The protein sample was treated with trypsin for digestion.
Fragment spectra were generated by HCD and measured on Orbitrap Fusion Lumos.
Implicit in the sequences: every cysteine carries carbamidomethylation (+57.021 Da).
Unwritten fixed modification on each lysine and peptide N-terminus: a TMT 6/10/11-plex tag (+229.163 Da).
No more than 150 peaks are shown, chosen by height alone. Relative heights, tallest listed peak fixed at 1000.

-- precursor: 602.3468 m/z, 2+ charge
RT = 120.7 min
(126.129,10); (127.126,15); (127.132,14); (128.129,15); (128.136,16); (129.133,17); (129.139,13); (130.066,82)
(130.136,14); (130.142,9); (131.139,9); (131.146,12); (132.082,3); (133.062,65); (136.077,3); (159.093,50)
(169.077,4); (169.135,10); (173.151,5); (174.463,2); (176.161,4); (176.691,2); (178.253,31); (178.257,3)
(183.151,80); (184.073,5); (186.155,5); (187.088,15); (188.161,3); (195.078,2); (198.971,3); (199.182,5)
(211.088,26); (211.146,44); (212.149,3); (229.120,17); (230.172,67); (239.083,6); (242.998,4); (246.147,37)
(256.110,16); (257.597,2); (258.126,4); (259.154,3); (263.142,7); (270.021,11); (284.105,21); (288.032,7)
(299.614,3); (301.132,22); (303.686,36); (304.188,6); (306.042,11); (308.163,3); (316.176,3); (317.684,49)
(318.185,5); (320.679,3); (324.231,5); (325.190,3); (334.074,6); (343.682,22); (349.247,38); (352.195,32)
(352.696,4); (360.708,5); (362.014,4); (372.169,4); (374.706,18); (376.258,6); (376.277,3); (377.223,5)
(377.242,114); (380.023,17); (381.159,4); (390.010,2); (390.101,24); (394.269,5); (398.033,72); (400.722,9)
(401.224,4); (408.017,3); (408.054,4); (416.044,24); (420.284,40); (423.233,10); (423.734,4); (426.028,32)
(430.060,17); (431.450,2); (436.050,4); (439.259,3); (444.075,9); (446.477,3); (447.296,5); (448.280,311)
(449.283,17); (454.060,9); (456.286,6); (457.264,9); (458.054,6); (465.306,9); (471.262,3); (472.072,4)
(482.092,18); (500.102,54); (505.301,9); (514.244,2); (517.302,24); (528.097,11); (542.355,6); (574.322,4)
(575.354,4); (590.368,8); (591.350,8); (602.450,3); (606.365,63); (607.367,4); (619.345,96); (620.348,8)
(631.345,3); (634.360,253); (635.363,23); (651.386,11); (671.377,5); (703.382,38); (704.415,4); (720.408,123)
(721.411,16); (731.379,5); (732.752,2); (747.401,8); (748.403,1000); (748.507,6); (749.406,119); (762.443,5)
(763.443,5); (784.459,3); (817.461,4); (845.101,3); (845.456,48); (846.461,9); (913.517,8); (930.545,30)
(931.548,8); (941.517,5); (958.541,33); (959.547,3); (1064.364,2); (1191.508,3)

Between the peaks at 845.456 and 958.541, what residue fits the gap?
Delta = 113.085; match: leucine or isoleucine (L/I) (residue mass 113.084).

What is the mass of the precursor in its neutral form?
Computed: 1202.679 Da. Method: (m/z − 1.00728) × 2.

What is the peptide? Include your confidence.
FAWNPLIN
Reliability: secure

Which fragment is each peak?
748.403 (b4); 448.280 (b2); 634.360 (b3); 720.408 (a4); 749.406 (b4 isotope); 377.242 (b1); 183.151 (internal PL-CO); 230.172 (whole tag); 133.062 (y1); 606.365 (a3); 159.093 (imm W); 845.456 (b5); 211.146 (internal PL); 420.284 (a2); 349.247 (a1); 246.147 (y2); 958.541 (b6); 930.545 (a6); 635.363 (b3 isotope); 301.132 (internal WN); 129.133 (reporter ion); 449.283 (b2 isotope); 229.120 (y2-NH3); 128.136 (reporter ion); 721.411 (a4 isotope); 128.129 (reporter ion); 127.126 (reporter ion); 127.132 (reporter ion); 130.136 (reporter ion); 129.139 (reporter ion); 131.146 (reporter ion); 126.129 (reporter ion); 131.139 (reporter ion); 130.142 (reporter ion); 846.461 (b5 isotope); 931.548 (a6 isotope); 456.286 (y4); 731.379 (b4-NH3); 941.517 (b6-NH3); 324.231 (internal PLI); 607.367 (a3 isotope); 372.169 (internal AWN); 258.126 (internal AW); 817.461 (a5); 959.547 (b6 isotope); 325.190 (internal NPL); 439.259 (y4-NH3); 212.149 (internal PL isotope)

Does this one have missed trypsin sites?
No missed cleavages.

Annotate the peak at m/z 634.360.
Assignment for m/z 634.360: b3, i.e. the first 3 residues (FAW), charge 1+.